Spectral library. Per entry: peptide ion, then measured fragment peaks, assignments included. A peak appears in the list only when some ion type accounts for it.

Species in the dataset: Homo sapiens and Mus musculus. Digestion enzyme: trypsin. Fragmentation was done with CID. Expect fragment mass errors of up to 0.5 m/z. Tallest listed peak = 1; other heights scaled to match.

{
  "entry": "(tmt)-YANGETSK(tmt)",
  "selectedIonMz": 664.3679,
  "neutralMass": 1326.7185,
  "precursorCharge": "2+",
  "moz": [365.32, 376.33, 393.14, 436.27, 463.27, 464.05, 564.24, 578.26, 635.40, 693.47, 736.29, 750.37, 864.42, 935.49, 936.53],
  "rel": [0.326, 0.155, 0.628, 0.122, 0.268, 0.369, 0.513, 0.238, 0.160, 0.153, 0.099, 0.400, 0.459, 1.000, 0.151],
  "annotation": ["a1", "y1", "b1", "a2", "y2", "b2", "y3", "b3", "b4", "y4", "a5", "y5", "y6", "y7", "y7 13C"]
}
ID confidence: confident, 99%

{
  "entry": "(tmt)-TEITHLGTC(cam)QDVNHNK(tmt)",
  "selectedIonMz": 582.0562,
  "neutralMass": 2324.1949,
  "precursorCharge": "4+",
  "moz": [376.26, 406.33, 420.79, 473.25, 490.29, 573.33, 612.78, 622.52, 650.90, 656.36, 673.19, 674.20, 701.42, 743.76, 757.96],
  "rel": [0.377, 0.575, 0.134, 0.285, 0.304, 0.679, 0.157, 0.135, 0.171, 0.139, 0.176, 0.223, 1.000, 0.618, 0.362],
  "annotation": ["y1", "b5²⁺", "y5²⁺", "y2-NH3", "y2", "b3", "b14³⁺ or b9-H2O²⁺", "y8²⁺", "b15³⁺", "b4-H2O", "y9²⁺", "b4", "y10²⁺", "b11²⁺", "y11²⁺"]
}
ID confidence: confident, 99%

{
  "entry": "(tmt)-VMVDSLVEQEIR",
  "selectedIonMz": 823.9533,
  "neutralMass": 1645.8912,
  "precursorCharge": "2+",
  "moz": [674.28, 814.75, 973.45, 1102.63, 1318.41, 1359.48],
  "rel": [0.870, 1.000, 0.637, 0.285, 0.466, 0.327],
  "annotation": ["y5 or b4", "precursor-H2O²⁺", "y8", "b8", "y11", "b10"]
}
ID confidence: confident, 98%

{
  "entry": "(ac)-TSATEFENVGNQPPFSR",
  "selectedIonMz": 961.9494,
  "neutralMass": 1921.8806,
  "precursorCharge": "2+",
  "moz": [514.06, 586.20, 603.14, 731.26, 845.40, 902.41, 1001.40, 1003.21, 1021.23, 1078.51, 1115.36],
  "rel": [0.037, 0.032, 1.000, 0.067, 0.039, 0.064, 0.036, 0.040, 0.214, 0.033, 0.043],
  "annotation": ["b5-H2O", "y5-NH3", "y5", "y6", "y7", "y8", "y9", "b9-H2O", "b9", "b10", "y10"]
}
ID confidence: confident, 99%